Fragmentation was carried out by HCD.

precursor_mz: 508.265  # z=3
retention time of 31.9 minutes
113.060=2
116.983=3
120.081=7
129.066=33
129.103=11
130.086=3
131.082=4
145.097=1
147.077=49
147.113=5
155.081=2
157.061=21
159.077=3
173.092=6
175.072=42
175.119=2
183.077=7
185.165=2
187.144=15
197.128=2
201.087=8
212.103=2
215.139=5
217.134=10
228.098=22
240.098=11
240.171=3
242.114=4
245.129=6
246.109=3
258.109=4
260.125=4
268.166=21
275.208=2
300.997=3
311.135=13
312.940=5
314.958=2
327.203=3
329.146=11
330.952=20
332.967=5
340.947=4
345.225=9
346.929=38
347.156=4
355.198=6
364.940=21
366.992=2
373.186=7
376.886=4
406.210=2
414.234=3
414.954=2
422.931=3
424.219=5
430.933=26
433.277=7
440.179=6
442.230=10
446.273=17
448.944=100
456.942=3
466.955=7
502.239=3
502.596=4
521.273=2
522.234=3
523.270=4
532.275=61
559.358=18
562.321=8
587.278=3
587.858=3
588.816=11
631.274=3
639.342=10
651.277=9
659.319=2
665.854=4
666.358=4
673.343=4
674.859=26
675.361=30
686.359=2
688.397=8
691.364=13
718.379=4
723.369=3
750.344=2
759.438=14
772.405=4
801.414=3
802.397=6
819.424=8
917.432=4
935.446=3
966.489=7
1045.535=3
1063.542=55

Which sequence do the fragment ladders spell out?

The precursor's neutral mass is 1521.773 Da, given m/z 508.265 and charge 3+.

y-ion ladder, read starting at the C-terminus, from H2O plus a proton (19.018):
y1 147.113: +128.095 = K
y2 275.208: +128.095 = K
y4 433.277: +158.069 = a gap that could be A + S, or G + T
y5 562.321: +129.044 = E
y6 691.364: +129.043 = E
y7 819.424: +128.060 = Q
y8 966.489: +147.065 = F
y9 1063.542: +97.053 = P
From the last y ion to the whole peptide (MH+): 459.24 = an unread stretch

Beginning at a proton (1.007), read the b ions from the N-terminus:
b2 175.072: +174.065 = a mass that would fit S + S
b3 246.109: +71.037 = A
b4 347.156: +101.047 = T

Joining the ladders at b 347.156 and y 1063.542: 113.09 = L/I

These steps get as far as (174.065 Da)ATLPFQEE(158.069 Da)KK, leaving the gaps open. L is written for L/I.

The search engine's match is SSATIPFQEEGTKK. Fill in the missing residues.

- SS: calculated 174.064, observed 174.065
- GT: calculated 158.069, observed 158.069
Whole peptide: calculated 1521.767 Da, measured 1521.773.

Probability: 0.99
Peak annotations:
mz,ion
147.113,y1
275.208,y2
433.277,y4
562.321,y5
691.364,y6
819.424,y7
966.489,y8
1063.542,y9
532.275,y9++
588.816,y10++
639.342,y11++
674.859,y12++
718.379,y13++
175.072,b2
246.109,b3
347.156,b4
129.103,y1-H2O
130.086,y1-NH3
801.414,y7-H2O
802.397,y7-NH3
1045.535,y9-H2O
523.270,y9-H2O++
665.854,y12-H2O++
157.061,b2-H2O
228.098,b3-H2O
329.146,b4-H2O
442.230,b5-H2O
147.077,a2
131.082,internal SA-CO
145.097,internal AT-CO
155.081,internal AT-H2O
159.077,internal SA
173.092,internal AT
187.144,internal TI-CO
197.128,internal TI-H2O
215.139,internal TI
217.134,internal PF-CO
240.098,internal QE-H2O
242.114,internal SAT-H2O
245.129,internal PF
258.109,internal QE
260.125,internal SAT
373.186,internal PFQ
631.274,internal PFQEE
120.081,imm. F
666.358,y12-H2O++ iso1
675.361,y12++ iso1